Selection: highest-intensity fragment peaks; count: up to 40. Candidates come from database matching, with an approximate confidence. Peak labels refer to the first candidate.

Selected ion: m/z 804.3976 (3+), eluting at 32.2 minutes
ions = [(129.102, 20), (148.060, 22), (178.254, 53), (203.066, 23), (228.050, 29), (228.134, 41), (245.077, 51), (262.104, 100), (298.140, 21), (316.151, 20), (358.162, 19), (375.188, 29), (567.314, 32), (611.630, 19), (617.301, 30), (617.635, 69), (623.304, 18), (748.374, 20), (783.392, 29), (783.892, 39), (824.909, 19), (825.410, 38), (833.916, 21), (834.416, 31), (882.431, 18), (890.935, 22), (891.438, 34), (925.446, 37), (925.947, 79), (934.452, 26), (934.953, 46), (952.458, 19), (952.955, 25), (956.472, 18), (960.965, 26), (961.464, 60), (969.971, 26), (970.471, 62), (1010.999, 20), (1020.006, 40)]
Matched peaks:
148.060 → y1
262.104 → y2
375.188 → y3
203.066 → b2
316.151 → b3
245.077 → y2-NH3
358.162 → y3-NH3
298.140 → b3-H2O
925.446 → b18-NH3^2
960.965 → b19-NH3^2
925.947 → b18-NH3^2+i
Peptide call: DSLLSHKNANVQDAATNSAVLNE, 0.60
Measured neutral mass: 2410.171 Da

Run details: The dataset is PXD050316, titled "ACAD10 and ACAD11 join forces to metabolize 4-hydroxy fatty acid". The sample was taken from Homo sapiens. Experimental condition: material: cell lysate affinity pull-down; extract: anti-HA pull-down. Proteolytic enzyme: Glu-C. Data were collected with HCD fragmentation on Orbitrap Fusion Lumos.